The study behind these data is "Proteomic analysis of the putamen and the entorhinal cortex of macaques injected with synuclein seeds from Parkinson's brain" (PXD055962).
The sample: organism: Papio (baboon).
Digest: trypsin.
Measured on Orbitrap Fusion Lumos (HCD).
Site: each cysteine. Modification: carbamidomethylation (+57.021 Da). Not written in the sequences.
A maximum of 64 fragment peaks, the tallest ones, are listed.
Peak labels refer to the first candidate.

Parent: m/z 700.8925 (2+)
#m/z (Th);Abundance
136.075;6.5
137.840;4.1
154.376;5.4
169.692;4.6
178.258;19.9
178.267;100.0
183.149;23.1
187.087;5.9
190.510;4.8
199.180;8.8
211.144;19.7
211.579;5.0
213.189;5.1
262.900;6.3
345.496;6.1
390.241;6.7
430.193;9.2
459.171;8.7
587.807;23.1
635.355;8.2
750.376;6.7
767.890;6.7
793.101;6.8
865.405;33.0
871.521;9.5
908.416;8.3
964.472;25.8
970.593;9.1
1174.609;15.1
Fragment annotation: a2 199.180; internal-VN[Deamidated]DE 459.171; y10^2 587.807; y5 635.355; y6 750.376; y7 865.405; y8 964.472; y10 1174.609
Candidate sequences:
1. LLPLVN[Deamidated]DEAFIR, 90%
Monoisotopic mass: 1399.7711 Da
Error: -0.5 ppm
Matched intensity: 32%
Cleavages seen: 5 of 11
Protein match: Alpha-1,4 glucan phosphorylase (PYGB, A0A2I3MW22)